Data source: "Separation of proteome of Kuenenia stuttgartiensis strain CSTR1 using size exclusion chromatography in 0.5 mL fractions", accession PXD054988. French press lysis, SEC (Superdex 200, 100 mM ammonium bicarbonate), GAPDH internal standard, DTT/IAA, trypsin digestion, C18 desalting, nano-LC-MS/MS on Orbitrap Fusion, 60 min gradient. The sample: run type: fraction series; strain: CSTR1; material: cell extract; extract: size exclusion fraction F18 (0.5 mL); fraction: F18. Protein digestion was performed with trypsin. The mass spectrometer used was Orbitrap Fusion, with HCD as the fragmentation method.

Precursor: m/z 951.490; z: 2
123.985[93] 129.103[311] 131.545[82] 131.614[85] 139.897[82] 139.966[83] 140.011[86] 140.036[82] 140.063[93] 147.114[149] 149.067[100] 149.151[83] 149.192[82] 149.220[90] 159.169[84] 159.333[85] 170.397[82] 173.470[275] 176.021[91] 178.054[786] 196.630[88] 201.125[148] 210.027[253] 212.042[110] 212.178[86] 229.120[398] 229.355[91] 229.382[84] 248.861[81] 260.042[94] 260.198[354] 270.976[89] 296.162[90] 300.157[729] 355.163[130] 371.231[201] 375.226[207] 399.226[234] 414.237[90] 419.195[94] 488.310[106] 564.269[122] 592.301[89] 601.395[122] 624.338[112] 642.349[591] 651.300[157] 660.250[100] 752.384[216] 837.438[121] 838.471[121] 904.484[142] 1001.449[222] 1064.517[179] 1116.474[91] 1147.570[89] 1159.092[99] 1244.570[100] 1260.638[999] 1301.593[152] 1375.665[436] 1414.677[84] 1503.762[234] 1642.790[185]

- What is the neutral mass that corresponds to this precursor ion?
  By the relation M = (m/z − 1.00728) × 2, M is 1900.965 Da.

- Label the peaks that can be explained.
  129.103 (y1-H2O), 147.114 (y1), 201.125 (a2), 229.120 (b2), 260.198 (y2), 300.157 (b3), 371.231 (a4), 375.226 (y3), 399.226 (b4), 414.237 (internal-AVKD), 488.310 (y4), 601.395 (y5), 624.338 (b6-H2O), 642.349 (b6), 651.300 (b12++), 660.250 (internal-PVC(cam)GMD), 752.384 (y13++), 837.438 (y15++), 838.471 (b8), 904.484 (y8), 1064.517 (y9), 1260.638 (y11), 1301.593 (b12), 1375.665 (y12), 1414.677 (b13), 1503.762 (y13), 1642.790 (b15)

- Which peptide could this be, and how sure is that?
  #1 VEAVKDPVC(cam)GMDIIDIK (prob. 0.99)

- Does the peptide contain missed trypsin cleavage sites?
  The sequence shows 1: after K5.

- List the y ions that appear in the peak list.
  y1, y2, y3, y4, y5, y8, y9, y11, y12, y13 and y15.

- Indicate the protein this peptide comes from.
  Exported protein (KsCSTR_31820, A0A6G7GSY7, Kuenenia stuttgartiensis), residues 59 to 75.

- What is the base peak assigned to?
  m/z 1260.638 = y11; the last 11 residues (PVCGMDIIDIK), charge 1+.